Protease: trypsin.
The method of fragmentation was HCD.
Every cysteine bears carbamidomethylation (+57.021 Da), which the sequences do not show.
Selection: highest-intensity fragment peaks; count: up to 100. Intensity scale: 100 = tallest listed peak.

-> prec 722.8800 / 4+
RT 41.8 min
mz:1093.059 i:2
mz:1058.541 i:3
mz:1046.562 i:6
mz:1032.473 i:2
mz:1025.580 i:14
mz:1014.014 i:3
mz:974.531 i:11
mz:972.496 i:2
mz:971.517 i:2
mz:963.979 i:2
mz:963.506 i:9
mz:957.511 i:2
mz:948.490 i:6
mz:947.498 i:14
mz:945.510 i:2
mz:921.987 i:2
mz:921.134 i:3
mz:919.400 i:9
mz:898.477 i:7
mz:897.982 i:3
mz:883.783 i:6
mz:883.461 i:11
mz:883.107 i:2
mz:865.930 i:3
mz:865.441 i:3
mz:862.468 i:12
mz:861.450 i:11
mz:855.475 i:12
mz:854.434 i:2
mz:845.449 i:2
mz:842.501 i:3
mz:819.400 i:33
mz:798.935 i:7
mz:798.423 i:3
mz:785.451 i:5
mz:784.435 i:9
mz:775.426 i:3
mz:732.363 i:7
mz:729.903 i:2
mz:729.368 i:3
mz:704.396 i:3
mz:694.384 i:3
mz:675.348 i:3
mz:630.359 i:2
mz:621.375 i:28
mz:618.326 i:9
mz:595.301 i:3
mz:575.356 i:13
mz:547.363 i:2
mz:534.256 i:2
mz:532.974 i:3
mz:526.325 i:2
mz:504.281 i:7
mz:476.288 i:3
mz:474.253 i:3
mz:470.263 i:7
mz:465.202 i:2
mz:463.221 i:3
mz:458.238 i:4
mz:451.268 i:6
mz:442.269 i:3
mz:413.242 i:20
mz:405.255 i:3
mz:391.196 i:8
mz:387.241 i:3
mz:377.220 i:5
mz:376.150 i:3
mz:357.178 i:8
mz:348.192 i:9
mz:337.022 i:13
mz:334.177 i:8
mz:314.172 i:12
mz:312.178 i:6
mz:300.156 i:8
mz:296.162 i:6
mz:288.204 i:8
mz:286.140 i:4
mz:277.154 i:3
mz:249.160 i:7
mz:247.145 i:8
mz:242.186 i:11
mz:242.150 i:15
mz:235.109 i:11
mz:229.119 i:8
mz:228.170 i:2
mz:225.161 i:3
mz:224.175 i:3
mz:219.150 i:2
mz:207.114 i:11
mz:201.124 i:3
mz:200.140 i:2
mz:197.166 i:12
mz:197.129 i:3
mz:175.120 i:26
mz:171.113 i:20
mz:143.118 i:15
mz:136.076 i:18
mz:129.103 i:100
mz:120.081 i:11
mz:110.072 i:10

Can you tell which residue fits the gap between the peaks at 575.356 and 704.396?
The observed gap, 129.040, agrees with the residue mass of glutamate (E), 129.043.

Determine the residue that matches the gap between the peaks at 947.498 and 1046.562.
Subtraction gives 99.064, which matches the residue mass of valine (V) (99.068).

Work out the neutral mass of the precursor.
Applying (m/z − 1.00728) × 4 yields 2887.491 Da.

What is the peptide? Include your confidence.
* KIYAVEASTMAQHAEVLVKSNNLTDR (99%)

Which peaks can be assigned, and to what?
819.400 -> y7, 175.120 -> y1, 413.242 -> internal-AEVL, 136.076 -> imm Y, 947.498 -> y8, 575.356 -> b5, 862.468 -> b8, 242.186 -> b2, 110.072 -> imm H, 348.192 -> internal-IYA, 963.506 -> b9, 618.326 -> y5, 300.156 -> internal-AVE, 334.177 -> internal-YAV, 391.196 -> y3, 732.363 -> y6, 504.281 -> y4, 1046.562 -> y9, 798.423 -> y14 2+, 387.241 -> b3-H2O, 474.253 -> y8 2+, 476.288 -> b4, 775.426 -> b7, 694.384 -> y12 2+, 405.255 -> b3, 897.982 -> y16 2+, 1014.014 -> y18 2+, 224.175 -> b2-H2O, 704.396 -> b6, 865.441 -> b16 2+, 225.161 -> b2-NH3, 463.221 -> internal-YAVE, 1093.059 -> y20 2+, 921.987 -> b17 2+, 883.107 -> y24 3+, 845.449 -> b8-NH3, 945.510 -> b9-H2O, 547.363 -> a5, 729.903 -> y13 2+, 971.517 -> b18 2+

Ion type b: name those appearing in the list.
b2, b3, b4, b5, b6, b7, b8, b9, b16, b17 and b18.

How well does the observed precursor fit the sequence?
Calc. m/z 722.8788, error +1.6 ppm.